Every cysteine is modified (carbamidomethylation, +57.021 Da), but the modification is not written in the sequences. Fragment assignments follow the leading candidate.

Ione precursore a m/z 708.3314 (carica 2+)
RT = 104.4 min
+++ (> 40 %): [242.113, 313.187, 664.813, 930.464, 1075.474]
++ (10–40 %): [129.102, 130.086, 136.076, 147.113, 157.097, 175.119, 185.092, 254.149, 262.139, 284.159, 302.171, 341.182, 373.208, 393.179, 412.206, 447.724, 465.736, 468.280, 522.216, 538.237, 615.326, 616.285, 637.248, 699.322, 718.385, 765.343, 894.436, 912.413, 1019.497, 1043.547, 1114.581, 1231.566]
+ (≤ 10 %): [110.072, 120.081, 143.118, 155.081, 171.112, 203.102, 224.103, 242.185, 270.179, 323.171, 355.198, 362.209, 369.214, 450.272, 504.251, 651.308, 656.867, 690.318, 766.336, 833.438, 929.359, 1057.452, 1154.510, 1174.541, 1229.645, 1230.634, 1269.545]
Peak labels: 1075.47 is y8+; 313.19 is a4+; 242.11 is b3+; 664.81 is y11++; 129.10 is y1-H2O+; 912.41 is y7+; 157.10 is a2+; 341.18 is b4+; 185.09 is b2+; 1231.57 is y10+; 699.32 is p-H2O++; 147.11 is y1+; 616.29 is y10++; 765.34 is y6+; 262.14 is y2+; 894.44 is b8+; 136.08 is imm Y; 447.72 is b8++; 637.25 is y5+; 130.09 is y1-NH3+; 254.15 is internal PGV; 393.18 is y3+; 538.24 is y8++; 1269.55 is b11+; 1174.54 is y9+; 224.10 is b3-H2O+; 155.08 is internal PG; 120.08 is imm F; 323.17 is b4-H2O+; 1154.51 is b10+; 651.31 is b6+
Best candidate: SPGVYFKDEMDK - 0.99
Formula: C63H94N14O21S | Monoisotopic mass: 1414.6439 Da | Bonds covered: 11 of 11 | Residues the ladder does not order: none

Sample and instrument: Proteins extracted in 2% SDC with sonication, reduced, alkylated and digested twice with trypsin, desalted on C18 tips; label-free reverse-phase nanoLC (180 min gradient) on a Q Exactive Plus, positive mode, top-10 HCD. Conditions of this sample: organism: Synechococcus; treatment: uninfected. Digestion protease: trypsin. These are HCD spectra.